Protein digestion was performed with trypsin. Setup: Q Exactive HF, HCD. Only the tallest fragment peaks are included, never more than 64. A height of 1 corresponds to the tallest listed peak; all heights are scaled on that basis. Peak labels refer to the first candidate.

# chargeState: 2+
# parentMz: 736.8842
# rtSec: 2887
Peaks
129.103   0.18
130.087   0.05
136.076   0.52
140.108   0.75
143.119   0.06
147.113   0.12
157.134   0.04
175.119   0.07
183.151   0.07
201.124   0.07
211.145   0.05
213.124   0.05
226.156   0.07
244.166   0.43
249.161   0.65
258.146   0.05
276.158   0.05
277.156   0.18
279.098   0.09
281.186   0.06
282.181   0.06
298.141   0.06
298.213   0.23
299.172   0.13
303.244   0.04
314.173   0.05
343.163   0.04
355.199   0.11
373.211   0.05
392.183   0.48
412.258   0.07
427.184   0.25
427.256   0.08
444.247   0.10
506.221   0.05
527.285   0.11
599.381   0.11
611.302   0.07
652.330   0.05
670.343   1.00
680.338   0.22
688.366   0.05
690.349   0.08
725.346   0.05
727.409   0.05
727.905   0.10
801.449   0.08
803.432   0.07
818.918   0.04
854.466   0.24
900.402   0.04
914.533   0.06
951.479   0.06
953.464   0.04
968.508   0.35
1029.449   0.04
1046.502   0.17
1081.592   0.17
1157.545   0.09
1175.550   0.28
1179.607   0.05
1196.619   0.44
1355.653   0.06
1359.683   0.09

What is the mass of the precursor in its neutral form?
With 1.00728 as the proton mass, (m/z − 1.00728) × 2 = 1471.754 Da.

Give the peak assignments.
147.11 y(1) +K
244.17 y(2) +P
373.21 y(3) +E
444.25 y(4) +A
670.34 y(6) +PE
854.47 y(7) +K(prop)
968.51 y(8) +N
1081.59 y(9) +L
1196.62 y(10) +D
1359.68 y(11) +Y
277.16 b(2) +IY
392.18 b(3) +D
803.43 b(6) +LNK(prop)
129.10 y(1)-18
130.09 y(1)-17
226.16 y(2)-18
355.20 y(3)-18
652.33 y(6)-18
951.48 y(8)-17
249.16 a(2)
279.10 internal YD
282.18 internal K(prop)P
298.14 internal PEA
299.17 internal NK(prop)
343.16 internal DLN
412.26 internal LNK(prop)
427.18 internal PEAE
527.29 internal DLNK(prop)
136.08 imm(Y)

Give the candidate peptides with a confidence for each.
IYDLNK(prop)PEAEPK
Confidence: 0.90